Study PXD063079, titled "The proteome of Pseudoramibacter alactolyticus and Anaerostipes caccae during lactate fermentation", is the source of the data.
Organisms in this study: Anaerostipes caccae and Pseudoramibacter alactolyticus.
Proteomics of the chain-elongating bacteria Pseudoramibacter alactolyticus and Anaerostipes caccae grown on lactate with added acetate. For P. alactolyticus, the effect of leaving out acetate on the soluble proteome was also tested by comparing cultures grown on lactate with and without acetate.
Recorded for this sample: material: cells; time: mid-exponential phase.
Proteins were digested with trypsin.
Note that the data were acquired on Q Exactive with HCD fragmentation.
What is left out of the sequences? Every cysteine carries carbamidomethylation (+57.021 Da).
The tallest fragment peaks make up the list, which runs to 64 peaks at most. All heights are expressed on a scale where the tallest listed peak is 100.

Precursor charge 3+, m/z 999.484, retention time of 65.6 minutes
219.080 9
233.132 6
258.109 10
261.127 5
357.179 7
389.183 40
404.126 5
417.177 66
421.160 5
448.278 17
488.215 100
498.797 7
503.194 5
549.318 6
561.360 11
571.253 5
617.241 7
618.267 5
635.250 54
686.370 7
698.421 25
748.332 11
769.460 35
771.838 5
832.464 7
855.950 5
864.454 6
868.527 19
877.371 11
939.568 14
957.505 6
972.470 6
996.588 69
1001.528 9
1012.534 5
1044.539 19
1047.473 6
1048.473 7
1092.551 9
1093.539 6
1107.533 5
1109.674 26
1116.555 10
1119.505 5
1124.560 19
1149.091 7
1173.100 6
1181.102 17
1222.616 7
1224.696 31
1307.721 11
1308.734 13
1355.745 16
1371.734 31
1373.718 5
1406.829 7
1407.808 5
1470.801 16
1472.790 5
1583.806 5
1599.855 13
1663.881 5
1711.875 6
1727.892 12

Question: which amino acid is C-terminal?
Residue: lysine (K).

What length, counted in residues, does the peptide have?
Number of residues: 28.

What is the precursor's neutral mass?
2995.430 Da, which is the difference m/z − 1.00728 multiplied by 3.

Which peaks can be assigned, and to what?
488.215 = b5-NH3; 996.588 = y10; 417.177 = b4-NH3; 769.460 = y7; 1371.734 = y13; 1224.696 = y12; 1109.674 = y11; 698.421 = y6; 1044.539 = y20(2+); 868.527 = y8; 1124.560 = y21(2+); 1181.102 = y22(2+); 448.278 = y4; 1470.801 = y14; 939.568 = y9; 1599.855 = y15; 1727.892 = y16; 561.360 = y5; 258.109 = int QE; 1092.551 = y21-CH4SO(2+); 357.179 = int VQE; 686.370 = y13(2+); 1149.091 = y22-CH4SO(2+); 498.797 = y10(2+); 957.505 = y18(2+); 864.454 = y16(2+); 1012.534 = y20-CH4SO(2+); 855.950 = y16-NH3(2+); 618.267 = b6-H2O

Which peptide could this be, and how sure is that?
QTGFAMLCSSSVQEVM[Oxidation]DLGAVAHLSTIK (0.90)

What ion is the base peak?
m/z 488.215 corresponds to b5-NH3, i.e. the first 5 residues (QTGFA), charge 1+ after loss of ammonia.

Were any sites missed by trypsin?
Count: 0.

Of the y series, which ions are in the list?
y4, y5, y6, y7, y8, y9, y10, y11, y12, y13, y14, y15, y16, y18, y20, y21 and y22.

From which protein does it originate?
Pyruvate:ferredoxin oxidoreductase (nifJ, B0MBA7, Anaerostipes caccae), residues 135 to 162.